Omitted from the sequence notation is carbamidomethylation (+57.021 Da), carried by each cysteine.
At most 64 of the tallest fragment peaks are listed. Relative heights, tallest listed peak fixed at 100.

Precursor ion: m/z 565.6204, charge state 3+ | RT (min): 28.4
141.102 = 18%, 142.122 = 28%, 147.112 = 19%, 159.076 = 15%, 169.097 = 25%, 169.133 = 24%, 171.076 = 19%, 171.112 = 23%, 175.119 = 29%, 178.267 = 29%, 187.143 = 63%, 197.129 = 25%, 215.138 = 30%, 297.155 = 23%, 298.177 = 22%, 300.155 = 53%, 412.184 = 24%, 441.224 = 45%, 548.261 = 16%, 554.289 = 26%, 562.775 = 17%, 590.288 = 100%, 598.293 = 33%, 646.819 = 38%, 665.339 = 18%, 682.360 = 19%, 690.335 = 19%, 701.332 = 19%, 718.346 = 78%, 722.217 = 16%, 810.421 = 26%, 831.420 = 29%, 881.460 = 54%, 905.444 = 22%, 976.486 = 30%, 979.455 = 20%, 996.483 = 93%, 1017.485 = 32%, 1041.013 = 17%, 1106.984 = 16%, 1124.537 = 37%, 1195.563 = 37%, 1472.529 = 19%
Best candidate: LTTSPAQN(deam)AQQLHER [99%]
Modified residues: deamidation on N8
Theoretical neutral mass: 1693.8384 Da
Share of listed intensity explained: 50%
Protein match: Engulfment and cell motility protein 1 (ELMO1, Q92556)
Location: 77-91
Taxon: Homo sapiens
Precursor neutral mass: 1693.839 Da
Residues the ladder does not order: L1-T2, Q11-L12, H13-E14
Assignments: y1 = 175.119, y3 = 441.224, y5 = 682.360, y6 = 810.421, y7 = 881.460, y8 = 996.483, y9 = 1124.537, y9++ = 562.775, y10++ = 598.293, y11++ = 646.819, y12++ = 690.335, b2 = 215.138, y5-NH3 = 665.339, y8-NH3 = 979.455, b2-H2O = 197.129, b3-H2O = 298.177, a2 = 187.143, internal PA-CO = 141.102, internal PA = 169.097, internal PAQ = 297.155, internal PAQN(deam) = 412.184

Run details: The biological material was derived from Homo sapiens. Sample conditions: strain: OSU-CLL; material: cells; treatment: alkyne-tagged analog 19; time: 2 h; extract: click-chemistry biotin azide streptavidin pull-down, tryptic digest. Proteolysis: trypsin. The measurements used Orbitrap Fusion Lumos as the mass spectrometer and HCD for fragmentation.